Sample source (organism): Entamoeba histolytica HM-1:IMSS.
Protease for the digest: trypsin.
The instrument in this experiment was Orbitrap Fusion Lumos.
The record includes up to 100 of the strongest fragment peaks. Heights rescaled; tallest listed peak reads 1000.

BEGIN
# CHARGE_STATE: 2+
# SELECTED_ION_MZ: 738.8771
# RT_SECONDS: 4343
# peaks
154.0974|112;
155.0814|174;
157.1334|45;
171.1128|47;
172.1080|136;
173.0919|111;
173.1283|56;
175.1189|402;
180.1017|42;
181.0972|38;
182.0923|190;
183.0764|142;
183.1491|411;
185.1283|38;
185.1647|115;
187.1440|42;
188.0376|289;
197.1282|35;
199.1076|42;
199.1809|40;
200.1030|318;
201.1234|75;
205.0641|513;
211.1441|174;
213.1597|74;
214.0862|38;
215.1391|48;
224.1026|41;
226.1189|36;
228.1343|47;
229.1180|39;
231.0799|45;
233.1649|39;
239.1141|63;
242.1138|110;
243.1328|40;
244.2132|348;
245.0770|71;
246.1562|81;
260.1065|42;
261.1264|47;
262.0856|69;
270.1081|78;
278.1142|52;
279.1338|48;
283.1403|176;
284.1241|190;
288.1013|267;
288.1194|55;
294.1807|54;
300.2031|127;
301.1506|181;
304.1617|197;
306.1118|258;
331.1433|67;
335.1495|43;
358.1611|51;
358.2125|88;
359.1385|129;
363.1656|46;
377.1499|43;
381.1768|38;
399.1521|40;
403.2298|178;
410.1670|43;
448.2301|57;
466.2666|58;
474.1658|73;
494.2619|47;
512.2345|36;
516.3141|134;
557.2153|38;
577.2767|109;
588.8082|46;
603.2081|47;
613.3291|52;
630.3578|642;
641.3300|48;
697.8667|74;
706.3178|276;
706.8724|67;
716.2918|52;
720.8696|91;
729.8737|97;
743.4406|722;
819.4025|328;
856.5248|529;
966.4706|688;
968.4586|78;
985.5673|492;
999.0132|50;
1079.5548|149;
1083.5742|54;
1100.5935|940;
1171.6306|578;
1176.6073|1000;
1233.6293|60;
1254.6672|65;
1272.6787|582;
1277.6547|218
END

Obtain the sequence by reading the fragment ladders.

The uncharged mass of the precursor at m/z 738.8771 (2+) is 1475.740 Da.

y fragments, read from the C-terminus, starting with one water and one proton (19.018):
y1 175.1189: +156.1011 = R
y2 304.1617: +129.0428 = E
y3 403.2298: +99.0681 = V
y4 516.3141: +113.0843 = L/I
y5 630.3578: +114.0437 = N
y6 743.4406: +113.0828 = L/I
y7 856.5248: +113.0842 = L/I
y8 985.5673: +129.0425 = E
y9 1100.5935: +115.0262 = D
y10 1171.6306: +71.0371 = A
y11 1272.6787: +101.0481 = T
Delta (MH+ - last y): 204.07 = possibly G + M(+15.99) (order not shown)

b ladder as read from the N-terminus, with a proton (1.007) as the base:
b2 205.0641: +204.0568 = possibly G + M(+15.99) (order not shown)
b3 306.1118: +101.0477 = T
b4 377.1499: +71.0381 = A

Sequence with mass gaps: [gap 204.0568]TADELLNLVER. Any L could be I.

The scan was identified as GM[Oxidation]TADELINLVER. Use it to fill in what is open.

204.0568 Da is GM[Oxidation], whose residues add up to 204.057.
Whole peptide: calculated 1475.729 Da, measured 1475.740.

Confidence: 90%
Peak assignments: 155.0814 -> int(TA-18) | 173.0919 -> int(TA) | 175.1189 -> y1 | 185.1647 -> int(LV-28) | 201.1234 -> int(VE-28) | 205.0641 -> b2 | 213.1597 -> int(LV) | 215.1391 -> int(EL-28) | 228.1343 -> int(IN) | 229.1180 -> int(VE) | 242.1138 -> b3-64 | 243.1328 -> int(EL) | 245.0770 -> int(DE) | 270.1081 -> int(TAD-18) | 278.1142 -> a3 | 288.1013 -> b3-18 | 288.1194 -> int(TAD) | 304.1617 -> y2 | 306.1118 -> b3 | 358.1611 -> int(DEL) | 359.1385 -> b4-18 | 377.1499 -> b4 | 403.2298 -> y3 | 474.1658 -> b5-18 | 516.3141 -> y4 | 603.2081 -> b6-18 | 613.3291 -> y5-17 | 630.3578 -> y5 | 706.8724 -> precursor-64^2+ | 716.2918 -> b7-18 | 743.4406 -> y6 | 856.5248 -> y7 | 985.5673 -> y8 | 1083.5742 -> y9-17 | 1100.5935 -> y9 | 1171.6306 -> y10 | 1254.6672 -> y11-18 | 1272.6787 -> y11